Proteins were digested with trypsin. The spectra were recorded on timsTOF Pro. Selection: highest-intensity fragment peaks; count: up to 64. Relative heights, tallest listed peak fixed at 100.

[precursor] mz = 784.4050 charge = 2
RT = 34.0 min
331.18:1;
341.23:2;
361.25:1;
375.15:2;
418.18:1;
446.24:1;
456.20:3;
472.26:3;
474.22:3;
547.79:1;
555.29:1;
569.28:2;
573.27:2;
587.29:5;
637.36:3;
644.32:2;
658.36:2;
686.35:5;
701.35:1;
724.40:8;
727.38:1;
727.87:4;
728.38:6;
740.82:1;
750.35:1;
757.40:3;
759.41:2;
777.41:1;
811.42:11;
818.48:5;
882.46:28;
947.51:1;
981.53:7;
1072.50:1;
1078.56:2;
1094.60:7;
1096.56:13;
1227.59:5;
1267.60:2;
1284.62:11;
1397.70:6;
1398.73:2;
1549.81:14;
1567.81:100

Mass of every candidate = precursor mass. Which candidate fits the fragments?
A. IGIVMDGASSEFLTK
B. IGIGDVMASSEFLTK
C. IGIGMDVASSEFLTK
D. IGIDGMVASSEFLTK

C, IGIGMDVASSEFLTK. Count of matched b and y ions: 10 for A, 11 for B, 15 for C and 12 for D.

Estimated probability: 99%
Ions assigned: 361.25 = y3+, 472.26 = b5+, 569.28 = b6-H2O+, 587.29 = b6+, 637.36 = y5+, 658.36 = a7+, 686.35 = b7+, 724.40 = y6+, 727.87 = y14++, 757.40 = b8+, 811.42 = y7+, 882.46 = y8+, 981.53 = y9+, 1078.56 = y10-H2O+, 1096.56 = y10+, 1227.59 = y11+, 1267.60 = y12-NH3+, 1284.62 = y12+, 1397.70 = y13+, 1567.81 = parent+
Probable second peptide in the scan: STGEVFEPVFLSAGK (2+), giving 375.15 = b4+, 474.22 = b5+, 818.48 = y8+, 1094.60 = y10+